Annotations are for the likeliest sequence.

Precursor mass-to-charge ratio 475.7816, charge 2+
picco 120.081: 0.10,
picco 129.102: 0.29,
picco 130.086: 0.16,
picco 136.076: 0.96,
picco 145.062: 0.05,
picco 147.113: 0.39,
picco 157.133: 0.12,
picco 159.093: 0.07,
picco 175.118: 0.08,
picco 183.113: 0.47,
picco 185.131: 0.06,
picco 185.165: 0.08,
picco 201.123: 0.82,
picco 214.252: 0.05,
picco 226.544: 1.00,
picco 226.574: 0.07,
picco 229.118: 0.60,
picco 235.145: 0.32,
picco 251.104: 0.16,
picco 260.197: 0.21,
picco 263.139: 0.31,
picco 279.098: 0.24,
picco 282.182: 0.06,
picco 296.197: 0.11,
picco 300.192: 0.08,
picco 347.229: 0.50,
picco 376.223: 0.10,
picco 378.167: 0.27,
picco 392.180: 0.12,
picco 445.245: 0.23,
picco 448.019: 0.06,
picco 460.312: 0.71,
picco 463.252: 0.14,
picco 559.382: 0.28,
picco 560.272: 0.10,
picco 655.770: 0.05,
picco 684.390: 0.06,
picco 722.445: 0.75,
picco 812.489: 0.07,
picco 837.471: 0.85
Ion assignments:
- y1 +K, 147.113
- y2 +L, 260.197
- y3 +S, 347.229
- y4 +L, 460.312
- y5 +V, 559.382
- y6 +Y, 722.445
- y7 +D, 837.471
- b2 +LD, 229.118
- b3 +Y, 392.180
- y1-H2O, 129.102
- y1-NH3, 130.086
- a2, 201.123
- internal YV-CO, 235.145
- internal DY-CO, 251.104
- internal YV, 263.139
- internal DY, 279.098
- internal VLS-H2O, 282.182
- internal VLS, 300.192
- internal YVL, 376.223
- internal DYV, 378.167
- internal YVLS, 463.252
- imm. Y, 136.076
Putative peptide: LDYVLSLK (99%)
Calculated monoisotopic mass: 949.5484 Da; Mass error: +0.2 ppm; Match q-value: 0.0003

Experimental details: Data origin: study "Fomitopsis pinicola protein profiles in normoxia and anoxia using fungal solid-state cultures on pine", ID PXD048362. Species: Fomitopsis pinicola. Digestion was done with trypsin. Data were collected on Orbitrap Exploris 480.